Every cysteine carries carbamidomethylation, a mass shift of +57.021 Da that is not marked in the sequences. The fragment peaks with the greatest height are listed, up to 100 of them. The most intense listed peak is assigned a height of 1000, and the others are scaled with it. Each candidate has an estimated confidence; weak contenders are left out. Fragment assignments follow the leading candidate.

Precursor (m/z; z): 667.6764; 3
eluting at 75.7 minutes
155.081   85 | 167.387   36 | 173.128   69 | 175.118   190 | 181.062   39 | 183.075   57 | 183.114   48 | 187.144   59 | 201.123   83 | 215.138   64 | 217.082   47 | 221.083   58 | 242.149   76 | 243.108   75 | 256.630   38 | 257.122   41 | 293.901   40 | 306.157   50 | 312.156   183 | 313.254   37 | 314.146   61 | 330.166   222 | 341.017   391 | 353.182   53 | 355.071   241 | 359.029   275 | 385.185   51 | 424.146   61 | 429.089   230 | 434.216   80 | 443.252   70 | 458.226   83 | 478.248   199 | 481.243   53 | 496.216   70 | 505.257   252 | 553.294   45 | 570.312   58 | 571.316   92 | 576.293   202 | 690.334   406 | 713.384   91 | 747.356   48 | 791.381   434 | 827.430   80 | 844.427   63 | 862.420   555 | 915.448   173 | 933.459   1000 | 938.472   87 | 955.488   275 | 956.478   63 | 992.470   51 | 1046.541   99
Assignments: a2 at 173.128; y1 at 175.118; b2-H2O at 183.114; b2 at 201.123; internal-SE at 217.082; internal-LQ at 242.149; internal-NQ at 243.108; internal-AAN at 257.122; y2 at 306.157; b3-H2O at 312.156; internal-ANQ at 314.146; b3 at 330.166; internal-QAAN at 385.185; y3 at 434.216; b4 at 443.252; y9-H2O++ at 458.226; y4 at 505.257; b5-H2O at 553.294; b5 at 571.316; y5 at 576.293; y6 at 690.334; b7 at 713.384; y7 at 791.381; b8 at 827.430; y8 at 862.420; y9-H2O at 915.448; y9 at 933.459; b9-NH3 at 938.472; b9 at 955.488; y10 at 1046.541
Best match: LSELQAANQIAATNAAQMR
Confidence in the match: 99%
Modified residues: none
Elemental formula: C82H141N27O29S
Calculated monoisotopic mass: 2000.0109 Da
Share of listed intensity explained: 69%
Backbone bonds with an ion: 16 of 18
Protein: Phage shock protein A homolog (ydjF, P54617)
Protein positions: 101-119
Taxon: Bacillus subtilis
Neutral mass: 2000.007 Da

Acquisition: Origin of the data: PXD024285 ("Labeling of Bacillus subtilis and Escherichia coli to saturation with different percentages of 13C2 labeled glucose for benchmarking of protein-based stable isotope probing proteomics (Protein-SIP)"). Organisms in this study: Escherichia coli and Bacillus subtilis subsp. subtilis 6051-HGW. Experimental condition: strain: ATCC 6051; material: cells; medium: Bacillus minimal medium with glucose; treatment: glucose-2-13C labeling; dose: 0% 13C2 glucose (natural abundance). Peptides were generated by digestion with trypsin. Data were collected with HCD fragmentation on Q Exactive Plus.